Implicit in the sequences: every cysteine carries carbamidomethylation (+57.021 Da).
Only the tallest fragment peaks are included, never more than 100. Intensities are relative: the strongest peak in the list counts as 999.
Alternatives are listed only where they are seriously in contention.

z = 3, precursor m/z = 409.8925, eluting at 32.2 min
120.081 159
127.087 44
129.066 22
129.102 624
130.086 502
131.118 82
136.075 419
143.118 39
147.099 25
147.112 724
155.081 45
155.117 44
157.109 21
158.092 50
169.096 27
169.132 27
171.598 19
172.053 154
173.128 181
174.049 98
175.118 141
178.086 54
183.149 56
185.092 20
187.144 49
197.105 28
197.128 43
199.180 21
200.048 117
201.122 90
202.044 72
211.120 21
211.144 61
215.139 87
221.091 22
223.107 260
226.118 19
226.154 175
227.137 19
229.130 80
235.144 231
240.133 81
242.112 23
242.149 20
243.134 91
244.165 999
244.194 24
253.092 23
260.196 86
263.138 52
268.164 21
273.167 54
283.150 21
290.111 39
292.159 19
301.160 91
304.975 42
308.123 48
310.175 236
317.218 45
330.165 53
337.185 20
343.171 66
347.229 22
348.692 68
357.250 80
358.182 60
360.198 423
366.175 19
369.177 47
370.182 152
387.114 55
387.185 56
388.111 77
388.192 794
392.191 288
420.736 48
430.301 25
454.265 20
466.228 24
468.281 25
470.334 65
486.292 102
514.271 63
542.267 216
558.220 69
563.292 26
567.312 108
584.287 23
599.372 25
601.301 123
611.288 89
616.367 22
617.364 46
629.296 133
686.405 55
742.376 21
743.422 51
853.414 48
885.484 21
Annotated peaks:
147.11	y1+ +K
244.17	y2+ +P
357.25	y3+ +I
486.29	y4+ +E
599.37	y5+ +L
686.41	y6+ +S
743.42	y7+ +G
301.16	b3+ +RGS
388.19	b4+ +S
542.27	b6+ +PG
629.30	b7+ +S
742.38	b8+ +L
129.10	y1-H2O+
130.09	y1-NH3+
226.15	y2-H2O+
227.14	y2-NH3+
468.28	y4-H2O+
197.11	b2-NH3+
283.15	b3-H2O+
370.18	b4-H2O+
611.29	b7-H2O+
853.41	b9-H2O+
273.17	a3+
360.20	a4+
514.27	a6+
601.30	a7+
242.11	int SPG
330.17	int SLE
387.19	int GSLE
First choice: RGSSPGSLEIPK
Probability: 99%
Close rivals: none
Mods: none | Elemental formula: C52H90N16O18 | Theoretical neutral mass: 1226.6619 Da | Share of listed intensity explained: 54% | Observed mass: 1226.656 Da | Order not fixed by the main ion series: R1-S3

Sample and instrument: The sample was prepared from Mus musculus. Sample conditions: material: male germ cells; fraction: fraction 3. Enzyme: trypsin. Fragment spectra were generated by HCD and measured on Q Exactive HF.